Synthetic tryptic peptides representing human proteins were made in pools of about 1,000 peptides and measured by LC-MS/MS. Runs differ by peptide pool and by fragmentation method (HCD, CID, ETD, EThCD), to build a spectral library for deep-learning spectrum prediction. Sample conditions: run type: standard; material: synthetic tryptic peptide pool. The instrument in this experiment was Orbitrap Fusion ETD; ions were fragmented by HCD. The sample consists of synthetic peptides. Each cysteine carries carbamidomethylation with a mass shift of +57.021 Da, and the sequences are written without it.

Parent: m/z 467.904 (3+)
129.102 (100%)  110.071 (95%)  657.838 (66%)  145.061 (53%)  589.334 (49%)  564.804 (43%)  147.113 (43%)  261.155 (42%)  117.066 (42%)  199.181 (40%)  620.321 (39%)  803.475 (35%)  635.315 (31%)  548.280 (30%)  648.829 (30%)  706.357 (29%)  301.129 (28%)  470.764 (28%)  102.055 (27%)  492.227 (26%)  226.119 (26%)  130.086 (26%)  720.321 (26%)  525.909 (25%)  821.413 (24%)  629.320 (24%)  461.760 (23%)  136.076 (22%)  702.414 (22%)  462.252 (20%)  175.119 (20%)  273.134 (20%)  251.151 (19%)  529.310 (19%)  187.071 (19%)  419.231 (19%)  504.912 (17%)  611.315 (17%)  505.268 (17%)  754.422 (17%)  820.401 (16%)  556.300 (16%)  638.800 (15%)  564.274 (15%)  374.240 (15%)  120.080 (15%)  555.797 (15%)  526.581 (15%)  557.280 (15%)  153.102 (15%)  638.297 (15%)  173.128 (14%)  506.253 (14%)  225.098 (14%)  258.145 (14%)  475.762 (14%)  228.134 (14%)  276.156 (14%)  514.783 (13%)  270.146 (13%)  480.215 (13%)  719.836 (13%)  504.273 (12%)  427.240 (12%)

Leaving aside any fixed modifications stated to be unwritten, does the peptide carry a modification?
Modifications to report: none.

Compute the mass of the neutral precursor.
1400.690 Da, found by subtracting 1.00728 from the m/z and multiplying the difference by 3.

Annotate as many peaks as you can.
147.113 y1+, 261.155 y2+, 374.240 y3+, 589.334 y5+, 702.414 y6+, 470.764 y8++, 564.804 y10++, 629.320 y11++, 657.838 y12++, 145.061 b2+, 129.102 y1-H2O+, 130.086 y1-NH3+, 461.760 y8-H2O++, 462.252 y8-NH3++, 555.797 y10-H2O++, 620.321 y11-H2O++, 648.829 y12-H2O++, 117.066 a2+, 187.071 internal GE, 225.098 internal SH, 228.134 internal LN, 102.055 immonium E, 110.071 immonium H, 556.300 y10-H2O++ isotope

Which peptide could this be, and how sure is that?
#1 SGETSHTISQLNK [99%]

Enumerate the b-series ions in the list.
b2.

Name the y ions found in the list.
y1, y2, y3, y5, y6, y8, y10, y11 and y12.

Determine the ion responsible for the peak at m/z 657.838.
What appears at m/z 657.838 is y12++, namely the last 12 residues (GETSHTISQLNK), charge 2+.